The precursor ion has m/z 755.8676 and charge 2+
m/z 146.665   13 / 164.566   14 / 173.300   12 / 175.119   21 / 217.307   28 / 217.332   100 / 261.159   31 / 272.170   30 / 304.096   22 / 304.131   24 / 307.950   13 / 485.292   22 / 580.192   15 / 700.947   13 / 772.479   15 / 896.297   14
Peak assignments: 175.12 -> y1 +R; 272.17 -> y2 +P; 485.29 -> y4 +GR; 261.16 -> b2 +FL
Proposed peptide: FLEETFGSDGRPR
Probability correct: 90%
Calculated monoisotopic mass: 1509.7212 Da
Intensity explained: 27%
Taxon: Bos taurus
Observed mass: 1509.721 Da
Stretches of unproven order: F1-L2, E3-D9, G10-R11

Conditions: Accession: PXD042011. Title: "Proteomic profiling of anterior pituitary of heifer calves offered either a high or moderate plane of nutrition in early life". The material is from Bos taurus. Sample conditions: material: anterior pituitary; time: 21 weeks of age. The proteins underwent trypsin digestion. Mass spectrometer Q Exactive HF, fragmentation HCD.